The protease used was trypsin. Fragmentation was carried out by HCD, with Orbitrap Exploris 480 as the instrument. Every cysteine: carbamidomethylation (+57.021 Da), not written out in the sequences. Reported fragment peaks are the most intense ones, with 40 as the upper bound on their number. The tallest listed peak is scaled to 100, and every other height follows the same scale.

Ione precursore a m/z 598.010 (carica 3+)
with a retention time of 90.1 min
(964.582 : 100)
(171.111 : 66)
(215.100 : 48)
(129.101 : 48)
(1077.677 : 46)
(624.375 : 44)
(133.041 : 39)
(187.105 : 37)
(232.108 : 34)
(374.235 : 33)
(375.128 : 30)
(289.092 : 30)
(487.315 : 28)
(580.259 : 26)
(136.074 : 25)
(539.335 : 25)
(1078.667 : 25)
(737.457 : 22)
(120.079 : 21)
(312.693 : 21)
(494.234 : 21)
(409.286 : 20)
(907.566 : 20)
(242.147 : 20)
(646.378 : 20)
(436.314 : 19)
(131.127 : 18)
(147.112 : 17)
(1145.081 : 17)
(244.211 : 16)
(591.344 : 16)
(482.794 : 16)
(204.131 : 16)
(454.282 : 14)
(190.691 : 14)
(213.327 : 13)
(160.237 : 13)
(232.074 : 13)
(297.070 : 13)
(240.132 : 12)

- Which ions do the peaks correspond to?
  147.11 y1 +K, 204.13 y2 +G, 374.24 y4 +GL, 487.32 y5 +I, 624.38 y6 +H, 312.69 y6^2, 737.46 y7 +I, 907.57 y9 +GL, 454.28 y9^2, 964.58 y10 +G, 482.79 y10^2, 1077.68 y11 +L, 539.34 y11^2, 646.38 y13^2 +DV, 171.11 b2 +LG, 242.15 b3 +A, 129.10 y1-H2O, 187.11 y2-NH3, 215.10 int VD, 232.07 int AC, 289.09 int GAC, 375.13 int CVD, 133.04 immonium C(cam)

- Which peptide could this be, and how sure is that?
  {"LGACVDVLGGLIHIGLGK": 0.99}